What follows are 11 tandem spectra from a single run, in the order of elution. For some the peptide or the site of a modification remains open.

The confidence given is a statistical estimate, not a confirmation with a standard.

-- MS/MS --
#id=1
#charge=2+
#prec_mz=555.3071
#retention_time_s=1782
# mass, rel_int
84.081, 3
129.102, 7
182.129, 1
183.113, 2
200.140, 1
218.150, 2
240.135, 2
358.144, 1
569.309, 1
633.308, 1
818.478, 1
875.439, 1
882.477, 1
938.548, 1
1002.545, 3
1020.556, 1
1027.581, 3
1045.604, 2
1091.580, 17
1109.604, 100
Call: QVM[Oxidation]KFIEKA
Estimated confidence: very likely, 90%
PTMs: oxidation on M3
Precursor mass error: +4.1 ppm
Protein match: GPN-loop GTPase 1 (GPN1, Q9HCN4)
Organism: Homo sapiens
Residues the ladder does not order: Q1-V2, M3-E7
Identified fragments:
ion	m/z
parent	1109.604
imm. K-NH3	84.081
b8-H2O	1002.545
y2	218.150
a2	200.140
y7	882.477
b3-NH3	358.144
b8	1020.556
b7-NH3	875.439
y7-CH4SO	818.478
b5-NH3	633.308

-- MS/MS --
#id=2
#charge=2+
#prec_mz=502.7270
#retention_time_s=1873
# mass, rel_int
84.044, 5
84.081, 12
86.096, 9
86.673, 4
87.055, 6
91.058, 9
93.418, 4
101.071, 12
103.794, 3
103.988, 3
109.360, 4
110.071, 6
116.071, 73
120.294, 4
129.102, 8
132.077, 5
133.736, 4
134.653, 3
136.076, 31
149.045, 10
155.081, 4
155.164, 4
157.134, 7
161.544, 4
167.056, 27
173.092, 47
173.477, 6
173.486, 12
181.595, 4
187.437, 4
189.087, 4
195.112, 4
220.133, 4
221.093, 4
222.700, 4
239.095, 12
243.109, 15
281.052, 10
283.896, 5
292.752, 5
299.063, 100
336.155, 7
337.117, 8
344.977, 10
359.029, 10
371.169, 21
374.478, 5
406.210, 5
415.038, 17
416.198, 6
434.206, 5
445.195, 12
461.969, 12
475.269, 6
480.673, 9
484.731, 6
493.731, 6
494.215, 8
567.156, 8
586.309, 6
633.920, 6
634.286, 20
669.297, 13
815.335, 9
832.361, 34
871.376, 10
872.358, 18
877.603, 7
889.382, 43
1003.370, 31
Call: NQQPSNYGP
Estimated confidence: near certain, 99%
PTMs: none
Precursor mass error: +3.5 ppm
Protein match: Heterogeneous nuclear ribonucleoproteins A2/B1 (HNRNPA2B1, P22626)
Organism: Homo sapiens
Residues the ladder does not order: N1-Q2, P4-N6
Identified fragments:
ion	m/z
y1	116.071
y2	173.092
b8	889.382
b7	832.361
imm. Y	136.076
b3	371.169
y6	634.286
b8-NH3	872.358
b2	243.109
b6	669.297
imm. Q	101.071
b8-H2O	871.376
b7-NH3	815.335
parent-NH3²⁺	494.215
y3	336.155
a1	87.055
imm. Q-NH3	84.044
y2-H2O	155.081
int. YG	221.093

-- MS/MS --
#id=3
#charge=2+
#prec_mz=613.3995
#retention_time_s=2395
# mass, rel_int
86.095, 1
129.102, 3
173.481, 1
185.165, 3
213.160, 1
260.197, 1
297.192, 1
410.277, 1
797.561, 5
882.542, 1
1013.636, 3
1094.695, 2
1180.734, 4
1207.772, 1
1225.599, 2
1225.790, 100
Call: VLTDPAKLKKL
Estimated confidence: very likely, 90%
PTMs: none
Precursor mass error: +3.2 ppm
Protein match: Lysine-specific demethylase 3A (KDM3A, Q9Y4C1)
Organism: Homo sapiens
Residues the ladder does not order: V1-L2, T3-D4, P5-K9
Identified fragments:
ion	m/z
parent	1225.790
y7	797.561
a2	185.165
y9	1013.636
b10	1094.695
b2	213.160
imm. L/I	86.095
y2	260.197

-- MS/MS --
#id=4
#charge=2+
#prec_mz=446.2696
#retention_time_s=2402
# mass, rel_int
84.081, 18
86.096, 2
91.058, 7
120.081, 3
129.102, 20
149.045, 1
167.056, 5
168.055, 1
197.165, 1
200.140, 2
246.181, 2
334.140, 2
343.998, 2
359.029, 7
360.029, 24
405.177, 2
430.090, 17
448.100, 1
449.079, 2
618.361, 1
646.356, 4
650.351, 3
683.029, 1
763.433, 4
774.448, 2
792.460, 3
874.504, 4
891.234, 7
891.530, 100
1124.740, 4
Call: KLGEFAKV
Estimated confidence: likely, 70%
Competing matches: KIFQEKV (long shot, 15%)
Identified fragments (top candidate):
ion	m/z
parent	891.530
imm. K-NH3	84.081
b6	646.356
y7	763.433
y6	650.351
imm. F	120.081
imm. L/I	86.096
y2	246.181
b7	774.448
a6	618.361

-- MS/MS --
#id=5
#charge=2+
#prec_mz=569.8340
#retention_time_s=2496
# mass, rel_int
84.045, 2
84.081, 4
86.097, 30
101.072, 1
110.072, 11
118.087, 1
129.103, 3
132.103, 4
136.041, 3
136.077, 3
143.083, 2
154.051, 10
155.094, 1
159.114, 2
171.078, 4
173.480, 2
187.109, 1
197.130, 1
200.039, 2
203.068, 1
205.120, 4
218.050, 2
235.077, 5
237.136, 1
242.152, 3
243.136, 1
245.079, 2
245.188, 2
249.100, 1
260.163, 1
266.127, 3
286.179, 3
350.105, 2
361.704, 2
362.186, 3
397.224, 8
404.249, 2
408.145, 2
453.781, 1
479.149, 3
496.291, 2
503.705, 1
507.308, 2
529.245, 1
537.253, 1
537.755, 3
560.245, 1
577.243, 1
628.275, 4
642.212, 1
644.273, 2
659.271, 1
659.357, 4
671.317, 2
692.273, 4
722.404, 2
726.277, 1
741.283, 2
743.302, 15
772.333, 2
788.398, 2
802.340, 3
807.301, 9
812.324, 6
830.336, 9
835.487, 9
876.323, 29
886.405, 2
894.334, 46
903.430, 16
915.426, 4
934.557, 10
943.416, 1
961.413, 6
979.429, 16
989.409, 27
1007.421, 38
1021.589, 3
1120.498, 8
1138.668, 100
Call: KQLHAGSLVSV
Estimated confidence: very likely, 90%
PTMs: none
Precursor mass error: +2.5 ppm
Protein match: Mitofusin-2 (MFN2, O95140)
Organism: Homo sapiens
Residues the ladder does not order: K1-H4, A5-S7
Identified fragments:
ion	m/z
parent	1138.668
imm. L/I	86.097
imm. H	110.072
b9	934.557
b8	835.487
y2	205.120
imm. K-NH3	84.081
b10	1021.589
y3-H2O	286.179
b7	722.404
b4	507.308
imm. Q-NH3	84.045
b7²⁺	361.704
imm. Q	101.072
y2-H2O	187.109
y1	118.087
Probable co-eluting peptide: SM[Oxidation]DEYVHQI, charge 2, m/z 569.25; its peaks: y1 132.103, b2 235.077, y2 260.163, b3 350.105, y3 397.224, b4 479.149, y4 496.291, b5 642.212, y5 659.357, b6 741.283, y6 788.398, y7 903.430

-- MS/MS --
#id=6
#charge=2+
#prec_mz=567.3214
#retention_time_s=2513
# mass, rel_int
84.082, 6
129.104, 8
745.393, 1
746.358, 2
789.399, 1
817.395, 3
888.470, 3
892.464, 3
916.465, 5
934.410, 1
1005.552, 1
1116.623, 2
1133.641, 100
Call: KLFGEGKNQL
Estimated confidence: very likely, 90%
PTMs: none
Precursor mass error: +3.7 ppm
Protein match: Zinc finger MYM-type protein 5 (ZMYM5, Q9UJ78)
Organism: Homo sapiens
Residues the ladder does not order: G4-L10
Identified fragments:
ion	m/z
imm. K-NH3	84.082
y8	892.464
y7	745.393
y9	1005.552

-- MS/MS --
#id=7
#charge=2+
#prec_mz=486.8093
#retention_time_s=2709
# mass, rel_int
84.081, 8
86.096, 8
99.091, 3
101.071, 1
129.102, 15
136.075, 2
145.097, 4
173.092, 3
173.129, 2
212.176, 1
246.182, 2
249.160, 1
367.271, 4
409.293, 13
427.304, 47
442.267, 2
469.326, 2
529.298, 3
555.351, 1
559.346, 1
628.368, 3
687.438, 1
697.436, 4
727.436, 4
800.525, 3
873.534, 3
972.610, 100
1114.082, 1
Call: TALKDVVKV
Estimated confidence: very likely, 90%
PTMs: none
Precursor mass error: +2.6 ppm
Protein match: Protein disulfide-isomerase A6 (PDIA6, Q15084)
Organism: Homo sapiens
Residues the ladder does not order: T1-A2, K8-V9
Identified fragments:
ion	m/z
parent	972.610
imm. L/I	86.096
imm. K-NH3	84.081
a2	145.097
b7	727.436
y7	800.525
b6	628.368
b2	173.092
b5	529.298
y2	246.182
y5	559.346
y6	687.438

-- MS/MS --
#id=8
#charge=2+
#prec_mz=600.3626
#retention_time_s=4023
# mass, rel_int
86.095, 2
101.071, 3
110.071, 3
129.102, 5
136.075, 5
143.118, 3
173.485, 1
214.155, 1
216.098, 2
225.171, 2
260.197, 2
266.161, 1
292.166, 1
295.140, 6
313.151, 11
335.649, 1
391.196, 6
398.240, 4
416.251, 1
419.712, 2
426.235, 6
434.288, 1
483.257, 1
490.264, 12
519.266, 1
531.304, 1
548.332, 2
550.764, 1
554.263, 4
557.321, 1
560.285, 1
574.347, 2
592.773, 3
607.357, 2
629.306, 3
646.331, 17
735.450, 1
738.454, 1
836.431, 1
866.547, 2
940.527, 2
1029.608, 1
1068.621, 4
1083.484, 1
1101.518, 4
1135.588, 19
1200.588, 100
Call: GLYKDLLHKI
Estimated confidence: very likely, 90%
PTMs: none
Precursor mass error: +2.7 ppm
Protein match: Sodium-dependent phosphate transporter 2 (SLC20A2, Q08357)
Organism: Homo sapiens
Residues the ladder does not order: G1-L2, D5-H8
Identified fragments:
ion	m/z
imm. Y	136.075
b9	1068.621
a2	143.118
imm. H	110.071
imm. L/I	86.095
y2	260.197
b8	940.527
y7	866.547
y8	1029.608
y6	738.454

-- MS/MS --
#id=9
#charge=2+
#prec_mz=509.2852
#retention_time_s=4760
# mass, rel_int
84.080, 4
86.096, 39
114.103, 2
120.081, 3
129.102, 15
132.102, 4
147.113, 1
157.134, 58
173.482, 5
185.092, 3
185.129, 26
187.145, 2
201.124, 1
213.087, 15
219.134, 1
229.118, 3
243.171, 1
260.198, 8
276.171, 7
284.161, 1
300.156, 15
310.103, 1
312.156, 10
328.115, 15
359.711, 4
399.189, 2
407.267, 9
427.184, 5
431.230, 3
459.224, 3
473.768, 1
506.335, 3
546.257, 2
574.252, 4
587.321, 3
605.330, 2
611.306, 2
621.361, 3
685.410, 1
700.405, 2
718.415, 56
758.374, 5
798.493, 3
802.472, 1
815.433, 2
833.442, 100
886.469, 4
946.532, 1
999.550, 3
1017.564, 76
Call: AIDPDVFKI
Estimated confidence: near certain, 99%
PTMs: none
Precursor mass error: +1.6 ppm
Protein match: Mitotic-spindle organizing protein 2B (MZT2B, Q6NZ67)
Organism: Homo sapiens
Residues the ladder does not order: none
Identified fragments:
ion	m/z
y7	833.442
parent	1017.564
a2	157.134
y6	718.415
imm. L/I	86.096
b2	185.129
int. DPD	328.115
b3	300.156
int. DP	213.087
int. PDV	312.156
y3	407.267
y2	260.198
int. FK	276.171
int. DPDV	427.184
b7	758.374
y6²⁺	359.711
imm. K-NH3	84.080
b8	886.469
y1	132.102
int. DP-CO	185.092
int. PDVFK	587.321
imm. F	120.081
int. ID	229.118
y4	506.335
y5	621.361
int. PDVF	459.224
b6	611.306
y7-H2O	815.433
y6-H2O	700.405
int. ID-CO	201.124
y8	946.532
y2-NH3	243.171
y8²⁺	473.768

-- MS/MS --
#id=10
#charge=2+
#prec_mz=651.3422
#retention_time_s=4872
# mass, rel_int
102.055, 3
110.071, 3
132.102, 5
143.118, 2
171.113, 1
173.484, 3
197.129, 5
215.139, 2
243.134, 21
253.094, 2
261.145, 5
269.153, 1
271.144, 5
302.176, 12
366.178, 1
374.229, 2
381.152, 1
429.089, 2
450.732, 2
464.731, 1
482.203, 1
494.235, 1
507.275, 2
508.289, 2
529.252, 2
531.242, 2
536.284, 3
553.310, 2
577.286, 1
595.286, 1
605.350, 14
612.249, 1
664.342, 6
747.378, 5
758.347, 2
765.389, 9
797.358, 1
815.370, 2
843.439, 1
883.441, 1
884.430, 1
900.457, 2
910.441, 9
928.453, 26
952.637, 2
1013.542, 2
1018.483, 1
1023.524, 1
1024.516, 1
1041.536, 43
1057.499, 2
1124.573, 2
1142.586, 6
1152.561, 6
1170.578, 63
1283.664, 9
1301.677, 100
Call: GLIDHQTYLEL
Estimated confidence: near certain, 99%
PTMs: none
Precursor mass error: +2.7 ppm
Protein match: Plectin (PLEC, Q15149)
Organism: Homo sapiens
Residues the ladder does not order: G1-L2, D4-H5
Identified fragments:
ion	m/z
parent	1301.677
b10	1170.578
b9	1041.536
b8	928.453
y2-H2O	243.134
b7	765.389
b8-H2O	910.441
b10-H2O	1152.561
a10	1142.586
b6	664.342
y2	261.145
y1	132.102
b7-H2O	747.378
b5	536.284
imm. E	102.055
imm. H	110.071
a5	508.289
a2	143.118
a9	1013.542
int. DH	253.094
y3	374.229
a8	900.457
int. IDHQ	494.235
b10-NH3²⁺	577.286
int. IDH	366.178
int. DHQ	381.152
b9-NH3	1024.516
b2	171.113
y8	1018.483
int. DHQT	482.203
b8²⁺	464.731
b9-H2O	1023.524

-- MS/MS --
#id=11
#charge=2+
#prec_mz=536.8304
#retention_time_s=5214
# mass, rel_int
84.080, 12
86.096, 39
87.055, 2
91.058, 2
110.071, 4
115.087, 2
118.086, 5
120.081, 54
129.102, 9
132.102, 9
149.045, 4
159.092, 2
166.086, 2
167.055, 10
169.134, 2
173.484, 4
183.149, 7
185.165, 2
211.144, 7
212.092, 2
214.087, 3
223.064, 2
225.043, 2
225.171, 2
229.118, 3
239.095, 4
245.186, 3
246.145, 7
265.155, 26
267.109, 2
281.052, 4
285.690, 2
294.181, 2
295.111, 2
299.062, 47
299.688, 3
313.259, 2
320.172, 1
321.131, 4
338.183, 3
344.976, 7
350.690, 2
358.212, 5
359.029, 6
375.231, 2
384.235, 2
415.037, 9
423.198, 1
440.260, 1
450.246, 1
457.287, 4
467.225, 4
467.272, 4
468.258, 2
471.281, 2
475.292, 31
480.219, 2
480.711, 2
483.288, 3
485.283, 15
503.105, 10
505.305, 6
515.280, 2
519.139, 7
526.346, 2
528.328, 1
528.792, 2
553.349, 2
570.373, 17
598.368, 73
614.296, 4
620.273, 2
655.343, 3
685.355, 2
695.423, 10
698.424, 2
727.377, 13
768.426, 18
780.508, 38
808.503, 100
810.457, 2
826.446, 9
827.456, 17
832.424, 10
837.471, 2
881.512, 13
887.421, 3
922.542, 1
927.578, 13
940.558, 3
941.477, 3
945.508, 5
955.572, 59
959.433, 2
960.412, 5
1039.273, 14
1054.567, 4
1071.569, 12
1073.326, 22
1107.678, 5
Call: RLNTIPLFV
Estimated confidence: near certain, 99%
PTMs: none
Precursor mass error: +2.0 ppm
Protein match: Junction plakoglobin (JUP, P14923)
Organism: Homo sapiens
Residues the ladder does not order: R1-N3
Identified fragments:
ion	m/z
b7	808.503
b5	598.368
b8	955.572
imm. F	120.081
imm. L/I	86.096
a7	780.508
y4	475.292
y2	265.155
a5	570.373
b4	485.283
a8	927.578
b6	695.423
int. IP-CO	183.149
int. IP	211.144
y1	118.086
int. PLF	358.212
b4-H2O	467.272
a4	457.287
b5²⁺	299.688
imm. N	87.055
b4-NH3	468.258
b3	384.235

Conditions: The sample was sourced from Homo sapiens. Proteolytic digestion was not part of the sample preparation. Measured on Orbitrap Fusion.